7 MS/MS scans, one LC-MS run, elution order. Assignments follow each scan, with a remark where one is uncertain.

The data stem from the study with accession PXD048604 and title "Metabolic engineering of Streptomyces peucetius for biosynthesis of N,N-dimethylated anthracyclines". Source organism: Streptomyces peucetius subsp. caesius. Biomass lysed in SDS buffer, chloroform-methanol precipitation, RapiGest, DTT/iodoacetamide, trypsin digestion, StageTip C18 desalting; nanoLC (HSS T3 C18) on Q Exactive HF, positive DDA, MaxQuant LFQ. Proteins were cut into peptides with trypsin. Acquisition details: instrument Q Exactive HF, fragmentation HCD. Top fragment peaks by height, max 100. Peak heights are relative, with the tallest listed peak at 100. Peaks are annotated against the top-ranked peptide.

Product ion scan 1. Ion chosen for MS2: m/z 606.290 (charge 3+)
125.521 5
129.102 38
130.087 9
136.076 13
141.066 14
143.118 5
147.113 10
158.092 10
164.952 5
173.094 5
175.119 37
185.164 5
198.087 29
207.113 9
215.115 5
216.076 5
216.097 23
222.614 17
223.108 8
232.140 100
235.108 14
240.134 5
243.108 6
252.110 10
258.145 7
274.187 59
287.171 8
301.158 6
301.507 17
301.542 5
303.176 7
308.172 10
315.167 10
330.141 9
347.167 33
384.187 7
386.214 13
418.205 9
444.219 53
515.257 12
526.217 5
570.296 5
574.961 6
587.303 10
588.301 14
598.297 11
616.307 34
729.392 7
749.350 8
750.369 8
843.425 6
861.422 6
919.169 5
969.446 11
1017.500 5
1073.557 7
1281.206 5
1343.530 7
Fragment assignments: 158.092 [y1-NH3] | 173.094 [int TA] | 175.119 [y1] | 198.087 [b3-H2O] | 215.115 [y2-NH3] | 216.097 [b3] | 222.614 [y4++] | 232.140 [y2] | 240.134 [int SAV-H2O] | 243.108 [int NQ] | 258.145 [int SAV] | 287.171 [a4] | 315.167 [b4] | 330.141 [y3-NH3] | 347.167 [y3] | 444.219 [y4] | 515.257 [y5] | 598.297 [y6-H2O] | 616.307 [y6] | 729.392 [y7] | 843.425 [y8] | 1017.500 [y10]
Possible peptides:
  GSAVNQDGASSNLTAPN[Deamidated]GR, probability 0.90
Mods: deamidation on N17
Molecular formula: C71H117N25O31
Share of listed intensity explained: 53%
Cleavages seen: 11 of 18
From protein: Polyketide synthase (C4TAR0)
Taxon: Streptomyces peucetius
Measured neutral mass: 1815.848 Da

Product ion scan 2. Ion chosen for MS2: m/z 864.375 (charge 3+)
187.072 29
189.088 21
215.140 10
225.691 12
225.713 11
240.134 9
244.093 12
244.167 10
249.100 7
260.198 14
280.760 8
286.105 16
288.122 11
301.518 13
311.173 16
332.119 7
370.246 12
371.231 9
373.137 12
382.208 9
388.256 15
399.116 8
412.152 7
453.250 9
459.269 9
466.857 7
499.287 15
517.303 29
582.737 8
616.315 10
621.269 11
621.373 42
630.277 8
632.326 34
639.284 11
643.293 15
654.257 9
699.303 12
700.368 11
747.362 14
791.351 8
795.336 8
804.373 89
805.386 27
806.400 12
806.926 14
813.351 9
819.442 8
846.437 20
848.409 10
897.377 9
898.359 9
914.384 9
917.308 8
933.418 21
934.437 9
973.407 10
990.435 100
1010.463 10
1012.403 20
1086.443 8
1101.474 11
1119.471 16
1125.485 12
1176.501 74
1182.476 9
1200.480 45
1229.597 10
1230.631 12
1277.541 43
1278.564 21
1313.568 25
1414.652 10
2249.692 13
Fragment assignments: 187.072 [int GE] | 189.088 [b2] | 215.140 [int LT] | 244.093 [int GEG] | 260.198 [y2] | 286.105 [b3-H2O] | 288.122 [int TGE] | 370.246 [y3-H2O] | 371.231 [y3-NH3] | 373.137 [int DEQ] | 388.256 [y3] | 499.287 [y4-H2O] | 517.303 [y4] | 630.277 [y12-H2O++] | 632.326 [y5] | 639.284 [y12++] | 699.303 [b14-NH3++] | 747.362 [y6] | 795.336 [b8-H2O] | 804.373 [y7] | 813.351 [b8] | 914.384 [b9] | 933.418 [y8] | 973.407 [y9-NH3] | 990.435 [y9] | 1086.443 [b11] | 1101.474 [y10-H2O] | 1119.471 [y10] | 1176.501 [y11] | 1182.476 [b12-H2O] | 1200.480 [b12] | 1277.541 [y12] | 1313.568 [b13]
Possible peptides:
  STDGSVEHTGDNLTGEGEGDDEQIK selected as M+1, probability 0.99
Mods: none
Molecular formula: C102H160N30O49
Share of listed intensity explained: 61%
Cleavages seen: 16 of 24
Measured neutral mass: 2590.103 Da (M+1 peak)

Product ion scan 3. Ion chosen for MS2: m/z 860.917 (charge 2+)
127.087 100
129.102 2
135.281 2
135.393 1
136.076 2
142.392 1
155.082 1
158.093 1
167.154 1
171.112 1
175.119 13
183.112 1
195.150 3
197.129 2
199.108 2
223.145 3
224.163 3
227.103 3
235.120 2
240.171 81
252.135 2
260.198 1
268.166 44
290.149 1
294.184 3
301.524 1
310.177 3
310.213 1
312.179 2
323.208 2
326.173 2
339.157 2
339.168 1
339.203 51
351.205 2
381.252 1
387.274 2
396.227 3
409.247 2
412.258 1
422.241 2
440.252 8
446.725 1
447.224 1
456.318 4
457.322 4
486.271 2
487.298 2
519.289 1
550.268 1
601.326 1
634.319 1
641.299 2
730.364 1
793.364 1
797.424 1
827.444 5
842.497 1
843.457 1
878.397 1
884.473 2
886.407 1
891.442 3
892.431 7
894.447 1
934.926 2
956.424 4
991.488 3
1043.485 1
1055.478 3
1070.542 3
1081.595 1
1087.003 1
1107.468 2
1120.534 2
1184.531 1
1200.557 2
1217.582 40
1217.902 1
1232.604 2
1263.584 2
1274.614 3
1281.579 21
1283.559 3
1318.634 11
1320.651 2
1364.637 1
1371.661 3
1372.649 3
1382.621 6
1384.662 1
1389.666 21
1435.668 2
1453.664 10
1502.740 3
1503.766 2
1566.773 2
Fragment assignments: 127.087 [a1] | 136.076 [immonium Y] | 155.082 [b1] | 158.093 [y1-NH3] | 171.112 [int TP-CO] | 175.119 [y1] | 199.108 [int TP] | 227.103 [int PE] | 240.171 [a2] | 268.166 [b2] | 290.149 [y2] | 326.173 [int PEV] | 339.203 [b3] | 412.258 [a4] | 422.241 [b4-H2O] | 440.252 [b4] | 486.271 [y4-CH4SO] | 519.289 [b5-H2O] | 550.268 [y4] | 641.299 [y10++] | 793.364 [y6] | 956.424 [y7] | 991.488 [y8-CH4SO] | 1055.478 [y8] | 1120.534 [y9-CH4SO] | 1184.531 [y9] | 1217.582 [y10-CH4SO] | 1263.584 [y10-H2O] | 1281.579 [y10] | 1318.634 [y11-CH4SO] | 1364.637 [y11-H2O] | 1382.621 [y11] | 1389.666 [y12-CH4SO] | 1435.668 [y12-H2O] | 1453.664 [y12] | 1566.773 [y13]
Possible peptides:
  [Carbamidomethyl]-PIATPEVYNEM[Oxidation]LDR, probability 0.90
Mods: carbamidomethylation on the N-terminus and oxidation on M11
Molecular formula: C74H117N19O26S
Share of listed intensity explained: 79%
Cleavages seen: 11 of 13
Measured neutral mass: 1719.819 Da

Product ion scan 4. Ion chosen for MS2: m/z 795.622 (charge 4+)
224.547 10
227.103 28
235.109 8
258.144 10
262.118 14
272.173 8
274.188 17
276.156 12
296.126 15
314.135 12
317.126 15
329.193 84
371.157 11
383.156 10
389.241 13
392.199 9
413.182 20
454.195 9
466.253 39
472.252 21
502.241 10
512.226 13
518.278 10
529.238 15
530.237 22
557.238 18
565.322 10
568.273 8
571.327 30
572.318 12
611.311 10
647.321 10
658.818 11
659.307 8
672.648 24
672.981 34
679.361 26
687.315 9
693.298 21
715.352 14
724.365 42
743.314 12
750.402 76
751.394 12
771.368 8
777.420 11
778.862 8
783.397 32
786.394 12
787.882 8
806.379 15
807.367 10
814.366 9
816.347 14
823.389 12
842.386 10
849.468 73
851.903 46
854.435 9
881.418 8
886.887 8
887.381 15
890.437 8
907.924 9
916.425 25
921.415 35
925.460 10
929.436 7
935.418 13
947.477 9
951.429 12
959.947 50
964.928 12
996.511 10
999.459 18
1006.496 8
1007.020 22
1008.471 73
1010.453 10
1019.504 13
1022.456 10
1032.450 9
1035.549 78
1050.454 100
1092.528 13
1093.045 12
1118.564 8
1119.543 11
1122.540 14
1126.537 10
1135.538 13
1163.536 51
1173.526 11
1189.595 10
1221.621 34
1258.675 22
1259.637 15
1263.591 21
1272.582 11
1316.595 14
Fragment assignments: 235.109 [b2] | 258.144 [y2-H2O] | 276.156 [y2] | 296.126 [int PSE-H2O] | 314.135 [int PSE] | 371.157 [int PSEG] | 389.241 [y3] | 502.241 [a5] | 512.226 [b5-H2O] | 518.278 [y4] | 529.238 [int HYLD] | 530.237 [b5] | 568.273 [y15+++] | 647.321 [y5] | 658.818 [y11++] | 672.648 [y18+++] | 672.981 [y18+++ iso1] | 693.298 [b6] | 715.352 [y12++] | 771.368 [y13-NH3++] | 806.379 [b7] | 823.389 [y14++] | 851.903 [y15++] | 907.924 [y16-NH3++] | 916.425 [y16++] | 921.415 [b8] | 929.436 [y24+++] | 951.429 [b18-H2O++] | 959.947 [y17++] | 999.459 [y18-H2O++] | 1008.471 [y18++] | 1022.456 [a9] | 1032.450 [b9-H2O] | 1050.454 [b9] | 1122.540 [y9] | 1135.538 [a10] | 1163.536 [b10] | 1316.595 [y23-NH3++]
Possible peptides:
  YASAHYLDELPSEGSELGHGFRDEELEK selected as M+1, probability 0.99
Mods: none
Molecular formula: C139H204N36O50
Share of listed intensity explained: 41%
Cleavages seen: 19 of 27
From protein: Fumarate hydratase class I (OGH68_23660, A0ABY6IAZ1)
Taxon: Streptomyces peucetius
Measured neutral mass: 3178.459 Da (M+1 peak)

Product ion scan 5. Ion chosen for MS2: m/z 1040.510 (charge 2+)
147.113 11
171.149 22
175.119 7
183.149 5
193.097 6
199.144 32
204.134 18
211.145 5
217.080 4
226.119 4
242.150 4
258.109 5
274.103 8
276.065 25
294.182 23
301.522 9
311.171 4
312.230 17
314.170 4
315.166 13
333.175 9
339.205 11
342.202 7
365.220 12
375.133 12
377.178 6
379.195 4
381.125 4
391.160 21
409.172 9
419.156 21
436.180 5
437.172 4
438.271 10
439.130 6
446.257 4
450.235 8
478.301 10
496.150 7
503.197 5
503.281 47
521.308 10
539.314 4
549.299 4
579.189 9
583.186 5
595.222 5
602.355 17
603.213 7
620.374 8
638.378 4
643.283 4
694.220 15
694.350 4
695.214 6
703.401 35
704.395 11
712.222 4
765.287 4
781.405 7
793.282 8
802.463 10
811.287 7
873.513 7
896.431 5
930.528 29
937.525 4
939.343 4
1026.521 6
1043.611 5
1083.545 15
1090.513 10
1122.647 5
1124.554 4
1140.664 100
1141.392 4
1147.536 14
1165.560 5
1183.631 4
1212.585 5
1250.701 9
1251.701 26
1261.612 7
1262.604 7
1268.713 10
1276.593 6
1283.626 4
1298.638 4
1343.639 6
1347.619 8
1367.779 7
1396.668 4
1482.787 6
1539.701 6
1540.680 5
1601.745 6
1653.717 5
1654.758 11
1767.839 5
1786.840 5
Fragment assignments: 147.113 [y1] | 183.149 [int PI-CO] | 204.134 [y2] | 211.145 [int PI] | 217.080 [b2] | 226.119 [int QP] | 242.150 [int IGA] | 274.103 [b3] | 276.065 [int C[Carbamidomethyl]D] | 315.166 [y3-H2O] | 333.175 [y3] | 375.133 [int C[Carbamidomethyl]DV] | 381.125 [int GYC[Carbamidomethyl]] | 409.172 [a4] | 419.156 [b4-H2O] | 437.172 [b4] | 438.271 [int VQPI] | 439.130 [int YC[Carbamidomethyl]D] | 446.257 [y4] | 496.150 [int GYC[Carbamidomethyl]D] | 503.281 [y5] | 539.314 [int PIGAVT] | 579.189 [b5-H2O] | 602.355 [y6] | 694.220 [b6-H2O] | 703.401 [y7] | 712.222 [b6] | 793.282 [b7-H2O] | 802.463 [y8] | 811.287 [b7] | 873.513 [y9] | 930.528 [y10] | 939.343 [b8] | 1043.611 [y11] | 1122.647 [y12-H2O] | 1140.664 [y12] | 1250.701 [y13-H2O] | 1251.701 [y13-NH3] | 1268.713 [y13] | 1367.779 [y14] | 1482.787 [y15]
Possible peptides:
  ESGYC[Carbamidomethyl]DVQPIGAVTVGLEGK selected as M+1, probability 0.99
Mods: carbamidomethylation on C5
Molecular formula: C89H143N23O32S
Share of listed intensity explained: 54%
Cleavages seen: 18 of 19
From protein: Dihydroorotase (pyrC, A0ABY6I269)
Taxon: Streptomyces peucetius
Measured neutral mass: 2079.005 Da (M+1 peak)

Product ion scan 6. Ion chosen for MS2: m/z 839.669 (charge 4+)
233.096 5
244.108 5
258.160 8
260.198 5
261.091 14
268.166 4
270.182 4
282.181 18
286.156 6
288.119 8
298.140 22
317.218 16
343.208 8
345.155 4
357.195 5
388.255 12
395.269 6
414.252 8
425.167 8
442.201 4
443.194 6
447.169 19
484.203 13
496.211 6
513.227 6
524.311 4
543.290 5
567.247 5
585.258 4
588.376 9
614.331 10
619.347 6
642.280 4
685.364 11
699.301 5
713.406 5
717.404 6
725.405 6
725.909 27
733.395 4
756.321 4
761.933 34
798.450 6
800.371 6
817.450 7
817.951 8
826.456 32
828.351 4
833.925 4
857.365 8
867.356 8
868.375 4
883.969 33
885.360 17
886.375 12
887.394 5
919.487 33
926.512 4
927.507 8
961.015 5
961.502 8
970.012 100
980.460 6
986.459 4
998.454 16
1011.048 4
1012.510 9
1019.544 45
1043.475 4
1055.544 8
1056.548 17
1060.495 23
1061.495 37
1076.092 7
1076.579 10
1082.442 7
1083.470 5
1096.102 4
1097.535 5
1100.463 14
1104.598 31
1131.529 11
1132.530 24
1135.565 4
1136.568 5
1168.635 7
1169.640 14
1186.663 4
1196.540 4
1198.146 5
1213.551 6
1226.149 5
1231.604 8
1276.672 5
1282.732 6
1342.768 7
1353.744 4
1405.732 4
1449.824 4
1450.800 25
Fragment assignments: none
Possible peptides: no reliable match
Measured neutral mass: 3354.647 Da

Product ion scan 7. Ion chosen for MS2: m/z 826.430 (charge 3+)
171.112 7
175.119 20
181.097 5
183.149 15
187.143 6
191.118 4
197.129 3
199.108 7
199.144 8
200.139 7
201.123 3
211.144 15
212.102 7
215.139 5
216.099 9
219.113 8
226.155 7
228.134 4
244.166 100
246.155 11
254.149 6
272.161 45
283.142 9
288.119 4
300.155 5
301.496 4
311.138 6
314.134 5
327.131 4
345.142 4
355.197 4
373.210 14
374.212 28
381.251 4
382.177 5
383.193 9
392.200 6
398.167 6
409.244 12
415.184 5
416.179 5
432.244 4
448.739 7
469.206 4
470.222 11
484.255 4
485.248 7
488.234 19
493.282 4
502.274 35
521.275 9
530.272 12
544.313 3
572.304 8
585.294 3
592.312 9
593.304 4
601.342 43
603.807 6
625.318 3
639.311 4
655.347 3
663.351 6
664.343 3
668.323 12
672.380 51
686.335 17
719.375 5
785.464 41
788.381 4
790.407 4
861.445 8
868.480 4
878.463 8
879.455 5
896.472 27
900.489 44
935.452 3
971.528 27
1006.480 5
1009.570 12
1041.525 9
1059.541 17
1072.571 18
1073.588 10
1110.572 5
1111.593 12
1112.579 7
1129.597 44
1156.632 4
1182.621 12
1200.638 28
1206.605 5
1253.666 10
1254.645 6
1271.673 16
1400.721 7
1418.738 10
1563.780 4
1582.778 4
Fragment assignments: 171.112 [int AV] | 175.119 [y1] | 181.097 [int PT-H2O] | 183.149 [int PL-CO] | 187.143 [int LT-CO] | 191.118 [int FA-CO] | 197.129 [int LT-H2O] | 199.108 [int PT] | 200.139 [int VQ-CO] | 211.144 [int PL] | 215.139 [int LT] | 219.113 [int FA] | 228.134 [int VQ] | 244.166 [a2] | 246.155 [y2] | 254.149 [b2-H2O] | 272.161 [b2] | 283.142 [int YF-CO] | 288.119 [int TAD] | 300.155 [int ADL] | 311.138 [int YF] | 314.134 [int TDP] | 345.142 [int GTAD] | 355.197 [b3-H2O] | 373.210 [b3] | 374.212 [y3] | 382.177 [int YFA] | 409.244 [int PTPL] | 415.184 [int TDPT] | 470.222 [b4-H2O] | 485.248 [y4-NH3] | 488.234 [b4] | 502.274 [y4] | 521.275 [int PLYF] | 572.304 [int PTPLY] | 585.294 [b5] | 592.312 [y12-NH3++] | 601.342 [y5] | 655.347 [y6-NH3] | 663.351 [int PLYFAA] | 668.323 [b6-H2O] | 672.380 [y6] | 686.335 [b6] | 719.375 [int PTPLYF] | 785.464 [y7] | 868.480 [a8] | 878.463 [b8-H2O] | 896.472 [b8] | 900.489 [y8] | 971.528 [y9] | 1041.525 [b9-H2O] | 1059.541 [b9] | 1072.571 [y10] | 1111.593 [y11-H2O] | 1112.579 [y11-NH3] | 1129.597 [y11] | 1182.621 [y12-H2O] | 1200.638 [y12] | 1206.605 [b10] | 1253.666 [y13-H2O] | 1254.645 [y13-NH3] | 1271.673 [y13] | 1400.721 [y14-H2O] | 1418.738 [y14] | 1563.780 [y15-H2O]
Possible peptides:
  [Carbamidomethyl]-TLTDPTPLYFAAGTADLAVQQAR, probability 0.50
Measured neutral mass: 2476.268 Da